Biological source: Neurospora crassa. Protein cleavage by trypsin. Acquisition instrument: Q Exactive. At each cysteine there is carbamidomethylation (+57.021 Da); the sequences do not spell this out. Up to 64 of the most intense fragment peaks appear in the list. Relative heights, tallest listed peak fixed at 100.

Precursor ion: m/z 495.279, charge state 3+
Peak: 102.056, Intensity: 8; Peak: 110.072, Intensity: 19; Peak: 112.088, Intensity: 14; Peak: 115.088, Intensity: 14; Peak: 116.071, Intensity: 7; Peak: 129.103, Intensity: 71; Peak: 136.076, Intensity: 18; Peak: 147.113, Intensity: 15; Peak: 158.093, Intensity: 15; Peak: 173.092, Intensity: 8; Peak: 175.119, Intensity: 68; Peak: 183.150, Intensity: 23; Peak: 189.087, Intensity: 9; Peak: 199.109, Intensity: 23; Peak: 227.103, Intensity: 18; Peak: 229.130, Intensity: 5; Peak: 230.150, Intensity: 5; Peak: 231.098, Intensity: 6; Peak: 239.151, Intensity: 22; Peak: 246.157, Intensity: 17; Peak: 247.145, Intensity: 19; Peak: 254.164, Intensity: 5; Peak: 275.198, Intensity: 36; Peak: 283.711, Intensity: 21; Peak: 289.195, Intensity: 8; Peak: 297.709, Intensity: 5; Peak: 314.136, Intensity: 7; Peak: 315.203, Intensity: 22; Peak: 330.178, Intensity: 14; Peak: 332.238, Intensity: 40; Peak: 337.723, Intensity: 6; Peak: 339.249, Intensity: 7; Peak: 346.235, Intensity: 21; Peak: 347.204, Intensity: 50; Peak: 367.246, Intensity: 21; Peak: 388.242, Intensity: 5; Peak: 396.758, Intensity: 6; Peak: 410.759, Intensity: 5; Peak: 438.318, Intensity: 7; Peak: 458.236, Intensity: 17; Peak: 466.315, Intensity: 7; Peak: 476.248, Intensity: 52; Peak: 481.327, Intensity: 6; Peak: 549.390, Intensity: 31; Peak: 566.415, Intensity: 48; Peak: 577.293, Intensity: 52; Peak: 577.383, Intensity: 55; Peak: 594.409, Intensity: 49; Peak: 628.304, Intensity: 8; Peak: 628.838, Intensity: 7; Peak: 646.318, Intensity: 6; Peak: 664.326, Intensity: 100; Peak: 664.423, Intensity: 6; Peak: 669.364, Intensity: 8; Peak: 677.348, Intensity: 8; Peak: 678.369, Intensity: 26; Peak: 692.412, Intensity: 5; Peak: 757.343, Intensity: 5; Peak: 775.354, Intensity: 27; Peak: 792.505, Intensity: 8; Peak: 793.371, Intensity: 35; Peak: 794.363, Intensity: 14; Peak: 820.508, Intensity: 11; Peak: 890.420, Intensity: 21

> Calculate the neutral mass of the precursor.
A neutral mass of 1482.815 Da follows from (m/z − 1.00728) × 3.

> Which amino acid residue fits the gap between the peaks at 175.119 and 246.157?
The gap comes to 71.038. The residue that fits is alanine (A), residue mass 71.037.

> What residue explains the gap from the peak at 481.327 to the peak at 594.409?
The observed gap, 113.082, agrees with the residue mass of leucine or isoleucine (L/I), 113.084.

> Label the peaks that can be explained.
175.119: y_1 +R; 246.157: y_2 +A; 347.204: y_3 +T; 476.248: y_4 +E; 577.293: y_5 +T; 664.326: y_6 +S; 793.371: y_7 +E; 890.420: y_8 +P; 628.838: y_11^2 +RPL; 678.369: y_12^2 +V; 481.327: b_4; 594.409: b_5 +L; 297.709: b_5^2; 346.235: b_6^2 +P; 820.508: b_7 +E; 410.759: b_7^2; 158.093: y_1-17; 229.130: y_2-17; 330.178: y_3-17; 458.236: y_4-18; 646.318: y_6-18; 775.354: y_7-18; 669.364: y_12-18^2; 367.246: b_3-17; 577.383: b_5-17; 289.195: b_5-17^2; 337.723: b_6-17^2; 566.415: a_5; 173.092: TA internal; 189.087: ST internal; 199.109: PE-28 internal; 227.103: PE internal; 231.098: TE internal; 254.164: RP internal; 314.136: PES internal; 466.315: VRPL internal; 102.056: immonium E; 112.088: immonium R-17

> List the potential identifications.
{"KVRPLPESTETAR": "high"}

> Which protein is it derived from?
MICOS complex subunit mic19 (NCU02013, Q7SFL9), residues 110 to 122.

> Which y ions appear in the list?
y1, y2, y3, y4, y5, y6, y7, y8, y11 and y12.